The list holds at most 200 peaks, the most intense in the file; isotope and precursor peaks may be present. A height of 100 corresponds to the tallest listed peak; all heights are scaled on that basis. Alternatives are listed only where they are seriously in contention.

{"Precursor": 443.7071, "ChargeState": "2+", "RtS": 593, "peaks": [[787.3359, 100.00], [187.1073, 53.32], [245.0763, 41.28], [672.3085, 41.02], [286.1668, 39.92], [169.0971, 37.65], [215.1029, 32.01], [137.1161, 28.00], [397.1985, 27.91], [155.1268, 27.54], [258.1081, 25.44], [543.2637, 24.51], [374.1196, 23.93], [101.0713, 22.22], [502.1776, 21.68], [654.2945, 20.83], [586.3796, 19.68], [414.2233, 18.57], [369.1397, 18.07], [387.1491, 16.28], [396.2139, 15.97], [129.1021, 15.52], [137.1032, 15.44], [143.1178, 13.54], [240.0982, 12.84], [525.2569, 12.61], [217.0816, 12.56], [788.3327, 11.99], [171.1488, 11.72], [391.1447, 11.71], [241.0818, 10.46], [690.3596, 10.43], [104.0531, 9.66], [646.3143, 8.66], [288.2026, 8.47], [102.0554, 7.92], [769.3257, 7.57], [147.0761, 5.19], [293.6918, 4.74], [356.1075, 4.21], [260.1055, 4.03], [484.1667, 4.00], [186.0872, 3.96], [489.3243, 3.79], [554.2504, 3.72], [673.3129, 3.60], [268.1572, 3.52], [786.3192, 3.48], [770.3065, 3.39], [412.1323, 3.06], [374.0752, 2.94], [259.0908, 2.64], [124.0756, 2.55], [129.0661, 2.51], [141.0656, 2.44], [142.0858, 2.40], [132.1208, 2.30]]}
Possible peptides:
1. VDEEQMK[+8.0142] 99%
PTMs: a heavy SILAC label on K7; Chemical formula: C29[13C]6H59N7[15N]2O15S; Precursor mass error: +0.4 ppm; Intensity explained: 78%; Bonds covered: 6 of 6; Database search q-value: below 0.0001; From protein: X-ray repair cross-complementing protein 5 (XRCC5, P13010); Organism: Homo sapiens; Precursor neutral mass: 885.400 Da
Explained peaks:
y6: 787.3359
a2: 187.1073
DE internal: 245.0763
y5: 672.3085
y2: 286.1668
b2: 215.1029
y1-H2O: 137.1161
y3-NH3: 397.1985
y1: 155.1268
EQ internal: 258.1081
y4: 543.2637
DEE internal: 374.1196
immonium Q: 101.0713
DEEQ internal: 502.1776
y5-H2O: 654.2945
y3: 414.2233
EEQ-H2O internal: 369.1397
EEQ internal: 387.1491
y3-H2O: 396.2139
EQ-H2O internal: 240.0982
y4-H2O: 525.2569
DE-CO internal: 217.0816
y6 isotope: 788.3327
EE-H2O internal: 241.0818
immonium M: 104.0531
immonium E: 102.0554
y6-H2O: 769.3257
DEE-H2O internal: 356.1075
QM internal: 260.1055
y5 isotope: 673.3129
y2-H2O: 268.1572
y6-NH3: 770.3065
EE internal: 259.0908

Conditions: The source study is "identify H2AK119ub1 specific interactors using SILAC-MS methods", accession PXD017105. The analysed material came from Homo sapiens. Conditions of this sample: strain: HEK293T; material: nuclear extract pull-down; extract: mononucleosome pull-down, in-gel digest; bait: H2AK119ub1 mononucleosome and unmodified H2A mononucleosome mixed. Protein cleavage by trypsin. Recorded with HCD fragmentation (instrument: Q Exactive).